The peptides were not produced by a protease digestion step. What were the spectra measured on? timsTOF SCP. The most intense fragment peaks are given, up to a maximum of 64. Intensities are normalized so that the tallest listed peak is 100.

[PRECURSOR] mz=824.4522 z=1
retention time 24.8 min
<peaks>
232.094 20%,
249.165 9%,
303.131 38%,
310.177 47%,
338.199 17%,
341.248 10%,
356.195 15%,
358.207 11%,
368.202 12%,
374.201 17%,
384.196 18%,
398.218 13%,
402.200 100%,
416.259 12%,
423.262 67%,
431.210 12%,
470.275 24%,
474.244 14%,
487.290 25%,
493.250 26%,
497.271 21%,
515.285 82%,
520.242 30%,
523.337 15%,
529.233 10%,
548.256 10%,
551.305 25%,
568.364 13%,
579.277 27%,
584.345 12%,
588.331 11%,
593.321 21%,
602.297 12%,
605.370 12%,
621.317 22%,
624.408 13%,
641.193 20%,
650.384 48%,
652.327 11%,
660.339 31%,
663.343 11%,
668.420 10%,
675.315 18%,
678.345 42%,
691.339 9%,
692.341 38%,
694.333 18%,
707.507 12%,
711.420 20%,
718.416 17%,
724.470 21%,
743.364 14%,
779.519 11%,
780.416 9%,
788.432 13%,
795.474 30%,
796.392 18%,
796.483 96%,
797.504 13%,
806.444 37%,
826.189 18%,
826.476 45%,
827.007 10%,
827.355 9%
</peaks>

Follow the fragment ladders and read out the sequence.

Taking the precursor at m/z 824.4522 with its charge of 1+, we get a neutral mass of 823.445 Da.

y-ion ladder, read starting at the C-terminus, from H2O plus a proton (19.018):
y2 310.177: +291.159 = a gap that fits K + Y (order open)
y3 423.262: +113.085 = L/I
y? 650.384: +227.122 = a gap that fits A + R, or L/I + N, or Q + V (order open)
From the end of the y ladder to the whole peptide (MH+): 174.07 = a mass that would fit S + S

The b series is read from the N-terminus and starts from a proton (1.007):
b? 232.094: +231.087 = a gap that fits C + K, or C + Q (order open)
b? 303.131: +71.037 = A
b? 402.200: +99.069 = V
b? 515.285: +113.085 = L/I
b? 678.345: +163.060 = Y
(MH+ - H2O) less the final b ion: 128.10 = K

The complement of y 650.384 lies 57.02 from b 232.094: G

The steps fix [gap 174.07]GAVLYK, where a mass stands for residues that they leave open. Leu and Ile weigh the same, so both are written L.

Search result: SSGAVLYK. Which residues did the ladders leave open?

174.07 = SS (calculated 174.064)
Peptide mass: 823.444 Da (calculated).

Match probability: 98%
Fragment annotation:
232.094 b3
303.131 b4
310.177 y2
374.201 a5
402.200 b5
423.262 y3
487.290 a6
497.271 b6-H2O
515.285 b6
650.384 y6
660.339 b7-H2O
678.345 b7
806.444 p-H2O